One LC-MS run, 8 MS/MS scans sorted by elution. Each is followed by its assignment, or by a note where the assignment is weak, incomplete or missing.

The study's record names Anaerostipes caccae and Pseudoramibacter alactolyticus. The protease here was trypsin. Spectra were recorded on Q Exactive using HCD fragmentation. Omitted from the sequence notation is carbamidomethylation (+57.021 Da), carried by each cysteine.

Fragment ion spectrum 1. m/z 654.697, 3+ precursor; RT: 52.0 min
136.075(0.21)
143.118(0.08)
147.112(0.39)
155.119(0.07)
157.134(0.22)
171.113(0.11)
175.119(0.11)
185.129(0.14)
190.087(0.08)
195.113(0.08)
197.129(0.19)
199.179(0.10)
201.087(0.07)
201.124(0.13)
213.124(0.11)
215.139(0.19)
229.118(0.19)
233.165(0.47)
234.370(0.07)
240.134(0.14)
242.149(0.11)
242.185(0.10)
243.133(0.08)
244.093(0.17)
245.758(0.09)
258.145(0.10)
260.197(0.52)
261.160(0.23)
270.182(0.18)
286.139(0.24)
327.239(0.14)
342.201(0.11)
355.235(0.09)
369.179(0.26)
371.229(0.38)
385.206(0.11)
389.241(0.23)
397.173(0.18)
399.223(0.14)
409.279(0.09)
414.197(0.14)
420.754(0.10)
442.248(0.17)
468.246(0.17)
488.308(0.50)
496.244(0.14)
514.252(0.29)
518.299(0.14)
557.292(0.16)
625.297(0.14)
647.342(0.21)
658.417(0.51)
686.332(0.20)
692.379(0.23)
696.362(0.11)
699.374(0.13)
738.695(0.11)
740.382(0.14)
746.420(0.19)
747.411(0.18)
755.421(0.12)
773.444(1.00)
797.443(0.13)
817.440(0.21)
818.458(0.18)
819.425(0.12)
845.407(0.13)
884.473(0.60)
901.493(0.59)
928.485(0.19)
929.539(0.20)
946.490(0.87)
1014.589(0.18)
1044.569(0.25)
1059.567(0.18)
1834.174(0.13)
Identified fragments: 773.444 is y7; 946.490 is b8; 884.473 is y8-NH3; 901.493 is y8; 260.197 is y2; 658.417 is y6; 488.308 is y4; 233.165 is a2; 147.112 is y1; 371.229 is y3-H2O; 286.139 is int. DGI; 261.160 is b2; 389.241 is y3; 817.440 is b7; 647.342 is b5; 215.139 is int. EI-CO; 928.485 is b8-H2O; 229.118 is int. EV; 746.420 is b6; 1014.589 is y9; 270.182 is int. GIV; 1059.567 is b9; 244.093 is int. QD; 442.248 is y8-H2O^2; 240.134 is int. EK-H2O; 399.223 is int. GIVE; 518.299 is b4; 414.197 is int. IQDG; 201.124 is int. EV-CO; 755.421 is y7-H2O; 342.201 is int. IVE; 171.113 is int. VA; 242.149 is int. IQ; 385.206 is int. DGIV; 242.185 is y2-H2O; 258.145 is int. EK; 143.118 is int. VA-CO; 243.133 is int. EI; 201.087 is int. AE
Best candidate: LFEKEVAEIQDGIVEIK picked at isotope +2
How sure: 0.99

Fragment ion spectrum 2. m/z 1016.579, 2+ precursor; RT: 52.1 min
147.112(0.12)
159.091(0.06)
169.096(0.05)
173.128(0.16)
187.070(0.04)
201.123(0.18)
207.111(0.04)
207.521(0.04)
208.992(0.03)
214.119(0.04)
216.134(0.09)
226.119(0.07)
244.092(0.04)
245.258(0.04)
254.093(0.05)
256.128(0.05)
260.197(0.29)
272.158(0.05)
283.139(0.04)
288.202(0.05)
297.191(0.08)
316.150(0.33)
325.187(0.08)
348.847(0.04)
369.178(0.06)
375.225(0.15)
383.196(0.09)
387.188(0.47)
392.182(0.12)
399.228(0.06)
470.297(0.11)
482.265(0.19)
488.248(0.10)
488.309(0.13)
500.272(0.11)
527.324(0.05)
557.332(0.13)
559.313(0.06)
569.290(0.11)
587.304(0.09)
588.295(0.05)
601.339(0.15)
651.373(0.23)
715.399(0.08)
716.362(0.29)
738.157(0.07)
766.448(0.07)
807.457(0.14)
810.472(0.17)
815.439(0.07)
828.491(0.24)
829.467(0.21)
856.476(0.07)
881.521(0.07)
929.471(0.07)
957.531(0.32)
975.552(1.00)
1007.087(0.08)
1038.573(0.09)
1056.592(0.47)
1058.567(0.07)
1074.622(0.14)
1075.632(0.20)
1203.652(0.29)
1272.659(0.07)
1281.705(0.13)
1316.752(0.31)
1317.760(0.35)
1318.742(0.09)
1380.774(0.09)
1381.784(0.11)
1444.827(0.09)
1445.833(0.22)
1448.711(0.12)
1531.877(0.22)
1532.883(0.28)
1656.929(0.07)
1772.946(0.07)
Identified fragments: 975.552 is y9; 1056.592 is b10; 387.188 is b4; 1317.760 is y12 M+1; 316.150 is b3; 957.531 is b9; 1316.752 is y12; 260.197 is y2; 1203.652 is y11; 1532.883 is y14 M+1; 828.491 is b8; 651.373 is y5; 1445.833 is y13 M+1; 1531.877 is y14; 1075.632 is y10 M+1; 482.265 is b5-H2O; 201.123 is b2; 810.472 is b8-H2O; 173.128 is a2; 601.339 is int. PAGVYI; 375.225 is y3; 1074.622 is y10; 807.457 is y7; 488.309 is y4; 1281.705 is b13; 147.112 is y1; 392.182 is int. YID; 500.272 is b5; 569.290 is b6-H2O; 1381.784 is b14 M+1; 470.297 is y4-H2O; 488.248 is int. PAGVY; 587.304 is b6; 1444.827 is y13; 216.134 is int. SK; 1380.774 is b14; 1038.573 is b10-H2O; 715.399 is b7; 325.187 is int. VPAG; 766.448 is y14^2; 226.119 is int. PAG; 1656.929 is b16; 559.313 is a6; 369.178 is b4-H2O; 399.228 is int. VDAL; 169.096 is int. PA; 272.158 is int. ALS; 187.070 is int. DA
Best candidate: TVDALSKLEVPAGVYIDIK picked at isotope +1
How sure: 0.99

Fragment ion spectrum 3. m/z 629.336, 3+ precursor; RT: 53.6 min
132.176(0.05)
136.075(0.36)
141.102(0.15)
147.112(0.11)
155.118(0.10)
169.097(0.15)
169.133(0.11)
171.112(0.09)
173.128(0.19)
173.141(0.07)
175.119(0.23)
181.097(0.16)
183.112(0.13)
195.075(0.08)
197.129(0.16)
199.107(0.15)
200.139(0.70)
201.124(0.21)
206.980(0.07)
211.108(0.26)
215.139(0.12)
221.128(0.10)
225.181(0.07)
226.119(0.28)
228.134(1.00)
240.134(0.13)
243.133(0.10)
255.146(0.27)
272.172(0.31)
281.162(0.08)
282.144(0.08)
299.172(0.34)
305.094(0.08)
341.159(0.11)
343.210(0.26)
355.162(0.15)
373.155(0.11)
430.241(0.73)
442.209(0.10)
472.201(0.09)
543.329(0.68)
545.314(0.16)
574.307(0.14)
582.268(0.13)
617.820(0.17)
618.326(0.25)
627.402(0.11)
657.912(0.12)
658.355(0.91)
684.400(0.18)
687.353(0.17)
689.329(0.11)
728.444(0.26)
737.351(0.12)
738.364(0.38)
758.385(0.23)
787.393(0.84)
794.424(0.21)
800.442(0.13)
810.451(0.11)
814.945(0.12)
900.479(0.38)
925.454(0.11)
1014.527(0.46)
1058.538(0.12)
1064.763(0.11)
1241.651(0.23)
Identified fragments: 228.134 is b2; 658.355 is y6; 787.393 is y7; 430.241 is y4; 200.139 is a2; 543.329 is y5; 1014.527 is y9; 900.479 is y8; 299.172 is b3; 272.172 is y2; 255.146 is y2-NH3; 211.108 is b2-NH3; 343.210 is y3; 1241.651 is y12; 758.385 is b8; 175.119 is y1; 201.124 is int. IS; 173.128 is int. IS-CO; 181.097 is int. PT-H2O; 169.097 is int. AP; 141.102 is int. AP-CO; 199.107 is int. PT; 183.112 is int. IS-H2O; 215.139 is int. LE-CO; 243.133 is int. LE; 472.201 is int. NLED; 171.112 is int. GI; 282.144 is b3-NH3; 281.162 is b3-H2O
Best candidate: NLAPTFGGINLEDISAPR picked at isotope +1
How sure: 0.99

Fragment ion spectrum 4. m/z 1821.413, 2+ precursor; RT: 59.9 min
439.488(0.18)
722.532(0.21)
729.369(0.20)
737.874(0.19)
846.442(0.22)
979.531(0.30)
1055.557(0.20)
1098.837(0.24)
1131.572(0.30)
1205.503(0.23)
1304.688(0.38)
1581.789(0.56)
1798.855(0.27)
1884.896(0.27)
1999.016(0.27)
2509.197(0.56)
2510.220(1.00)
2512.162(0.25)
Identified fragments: 2510.220 is y23 M+1; 2509.197 is y23; 1581.789 is y14; 1304.688 is y11; 979.531 is y8; 1131.572 is b11; 1884.896 is y17; 846.442 is b8; 729.369 is b7-H2O
Best candidate: FVDQLSGVDAVPSDIVISTN[Deamidated]GGYPLDQNIYQSVK picked at isotope +2
How sure: 0.60

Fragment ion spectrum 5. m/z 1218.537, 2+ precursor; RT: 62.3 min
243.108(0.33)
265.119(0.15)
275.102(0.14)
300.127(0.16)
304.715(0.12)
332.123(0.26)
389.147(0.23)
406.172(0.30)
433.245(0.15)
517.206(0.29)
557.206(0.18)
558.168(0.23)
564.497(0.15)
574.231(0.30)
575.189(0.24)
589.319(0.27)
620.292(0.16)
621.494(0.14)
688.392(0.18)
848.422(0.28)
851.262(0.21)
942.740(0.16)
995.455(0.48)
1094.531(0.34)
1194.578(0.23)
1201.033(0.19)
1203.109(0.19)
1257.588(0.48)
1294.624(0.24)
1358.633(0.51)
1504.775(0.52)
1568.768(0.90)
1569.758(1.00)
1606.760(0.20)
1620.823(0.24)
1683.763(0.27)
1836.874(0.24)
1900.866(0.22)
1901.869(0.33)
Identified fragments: 1568.768 is y13; 1504.775 is y13-CH4SO; 1358.633 is y11; 995.455 is y8; 1257.588 is y10; 1094.531 is y9; 243.108 is int. GGQ; 1901.869 is y16 M+1; 574.231 is b6-H2O; 406.172 is int. YGGQ; 517.206 is b5-H2O; 848.422 is y7; 589.319 is y5; 332.123 is b3-H2O; 389.147 is b4-H2O; 1900.866 is y16; 688.392 is y6; 620.292 is y10-H2O^2; 265.119 is a2; 275.102 is b2-H2O
Best candidate: EYGGQGCDPLTYVM[Oxidation]CVEELAK picked at isotope +1
How sure: 0.90

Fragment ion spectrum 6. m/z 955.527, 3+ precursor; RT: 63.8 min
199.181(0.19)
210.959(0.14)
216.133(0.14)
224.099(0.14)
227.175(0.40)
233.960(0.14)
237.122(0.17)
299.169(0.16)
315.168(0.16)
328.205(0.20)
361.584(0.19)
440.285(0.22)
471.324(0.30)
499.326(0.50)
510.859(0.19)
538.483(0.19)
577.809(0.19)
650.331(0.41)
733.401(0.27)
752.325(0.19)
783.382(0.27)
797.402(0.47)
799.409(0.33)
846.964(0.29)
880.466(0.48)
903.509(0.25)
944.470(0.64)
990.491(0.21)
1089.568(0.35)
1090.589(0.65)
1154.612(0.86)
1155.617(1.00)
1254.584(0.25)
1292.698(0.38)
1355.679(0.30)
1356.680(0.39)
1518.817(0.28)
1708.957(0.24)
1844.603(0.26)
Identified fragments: 1155.617 is y10 M+1; 1154.612 is y10; 944.470 is y8; 499.326 is b5; 880.466 is y8-CH4SO; 797.402 is y7; 650.331 is y6; 1356.680 is y12 M+1; 1355.679 is y12; 733.401 is y7-CH4SO; 903.509 is b17^2; 1708.957 is b16; 577.809 is y10^2; 315.168 is int. DAK; 216.133 is b2
Best candidate: SKGLLPEDAKEILLSNPLFFGATM[Oxidation]VR picked at isotope +2
How sure: 0.90

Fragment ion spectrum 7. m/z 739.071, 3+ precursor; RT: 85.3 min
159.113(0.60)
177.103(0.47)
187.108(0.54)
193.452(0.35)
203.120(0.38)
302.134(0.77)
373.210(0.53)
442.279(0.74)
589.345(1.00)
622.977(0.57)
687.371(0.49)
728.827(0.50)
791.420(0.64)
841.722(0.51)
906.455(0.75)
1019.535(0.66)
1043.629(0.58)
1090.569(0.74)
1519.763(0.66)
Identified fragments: 589.345 is y5; 302.134 is b3; 906.455 is y8; 442.279 is y4; 1090.569 is y10; 1019.535 is y9; 791.420 is y7; 159.113 is a2; 187.108 is b2
Best candidate: SVDVPLETGILAIDAMFPIGR picked at isotope +1
How sure: 0.90

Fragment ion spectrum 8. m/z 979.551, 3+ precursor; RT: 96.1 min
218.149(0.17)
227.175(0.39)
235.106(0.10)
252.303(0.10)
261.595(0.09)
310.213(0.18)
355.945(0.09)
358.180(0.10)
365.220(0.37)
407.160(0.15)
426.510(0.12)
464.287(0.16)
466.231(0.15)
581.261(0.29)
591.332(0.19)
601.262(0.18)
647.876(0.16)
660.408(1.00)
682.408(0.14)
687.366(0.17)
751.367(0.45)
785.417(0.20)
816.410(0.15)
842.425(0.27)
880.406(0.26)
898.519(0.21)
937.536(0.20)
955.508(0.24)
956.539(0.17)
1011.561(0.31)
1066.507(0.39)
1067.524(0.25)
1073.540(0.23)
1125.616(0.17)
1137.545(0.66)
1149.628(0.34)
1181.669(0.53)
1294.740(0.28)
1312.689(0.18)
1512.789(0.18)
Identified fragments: 660.408 is y6; 227.175 is b2; 365.220 is y3; 1149.628 is y10; 898.519 is b9; 937.536 is b10-H2O; 1312.689 is y11; 310.213 is b3-H2O; 218.149 is y2; 464.287 is y4
Best candidate: ILTIEASGIGIATIAAQYFDNIPVVFAK picked at isotope +1
How sure: 0.85